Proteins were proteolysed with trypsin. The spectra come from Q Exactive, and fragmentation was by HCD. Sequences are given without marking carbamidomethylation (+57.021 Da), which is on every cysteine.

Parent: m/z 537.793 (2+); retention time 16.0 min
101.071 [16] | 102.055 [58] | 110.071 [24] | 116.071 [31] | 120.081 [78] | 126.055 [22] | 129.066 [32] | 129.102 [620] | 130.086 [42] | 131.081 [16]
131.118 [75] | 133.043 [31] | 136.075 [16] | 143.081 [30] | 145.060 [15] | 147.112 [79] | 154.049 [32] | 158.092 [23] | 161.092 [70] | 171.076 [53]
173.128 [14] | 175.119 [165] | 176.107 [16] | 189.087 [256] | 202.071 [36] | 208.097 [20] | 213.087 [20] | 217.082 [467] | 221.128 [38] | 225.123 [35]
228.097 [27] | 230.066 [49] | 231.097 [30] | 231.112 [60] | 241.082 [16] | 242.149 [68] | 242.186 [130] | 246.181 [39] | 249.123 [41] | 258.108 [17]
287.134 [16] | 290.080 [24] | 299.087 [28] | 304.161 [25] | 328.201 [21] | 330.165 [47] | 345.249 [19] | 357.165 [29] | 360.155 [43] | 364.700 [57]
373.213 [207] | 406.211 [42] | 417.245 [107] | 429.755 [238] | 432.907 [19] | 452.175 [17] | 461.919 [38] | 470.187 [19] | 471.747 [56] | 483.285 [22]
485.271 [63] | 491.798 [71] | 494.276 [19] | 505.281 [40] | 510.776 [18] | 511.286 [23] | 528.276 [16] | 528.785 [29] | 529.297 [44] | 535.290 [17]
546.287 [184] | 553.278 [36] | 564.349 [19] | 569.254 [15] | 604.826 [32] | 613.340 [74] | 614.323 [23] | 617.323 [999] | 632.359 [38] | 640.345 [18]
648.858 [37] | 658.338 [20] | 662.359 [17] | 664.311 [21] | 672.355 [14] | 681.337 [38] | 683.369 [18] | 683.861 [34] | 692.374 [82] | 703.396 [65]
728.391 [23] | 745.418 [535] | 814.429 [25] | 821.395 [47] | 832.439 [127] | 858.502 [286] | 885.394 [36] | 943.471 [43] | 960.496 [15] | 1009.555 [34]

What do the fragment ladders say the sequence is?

Precursor (2+) at m/z 537.793: neutral mass 1073.571 Da.

y series, C-terminal residue first, counted from water plus a proton (19.018):
y1 175.119: +156.101 = R
y2 304.161: +129.042 = E
y3 417.245: +113.084 = L/I
y4 546.287: +129.042 = E
y5 617.323: +71.036 = A
y6 745.418: +128.095 = K
y7 858.502: +113.084 = L/I
From the end of the y ladder to the whole peptide (MH+): 216.08 = a gap that could be D + T, or E + S

The b series is read from the N-terminus and starts from a proton (1.007):
b2 217.082: +216.075 = a gap that could be D + T, or E + S
b3 330.165: +113.083 = L/I
b5 529.297: +199.132 = a gap that could be A + K
b6 658.338: +129.041 = E
Step from the final b ion to the whole peptide (MH+ - H2O): 398.23 = a stretch of undetermined residues

Putting the steps together: <216.075>LKAELER. This is not a full sequence. Leu and Ile weigh the same, so both are written L.

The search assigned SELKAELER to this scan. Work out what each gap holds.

The gap of 216.075 is SE, calculated 216.075.
The whole peptide comes to 1073.572 Da, against 1073.571 measured.

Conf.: 0.99
Ion assignments: 175.12 -> y1; 304.16 -> y2; 417.25 -> y3; 546.29 -> y4; 617.32 -> y5; 745.42 -> y6; 373.21 -> y6^2; 858.50 -> y7; 429.76 -> y7^2; 494.28 -> y8^2; 217.08 -> b2; 330.17 -> b3; 529.30 -> b5; 658.34 -> b6; 158.09 -> y1-NH3; 287.13 -> y2-NH3; 528.28 -> y4-H2O; 728.39 -> y6-NH3; 364.70 -> y6-NH3^2; 485.27 -> y8-H2O^2; 511.29 -> b5-H2O; 189.09 -> a2; 528.79 -> parent-H2O^2; 242.19 -> int. LK; 102.06 -> E immonium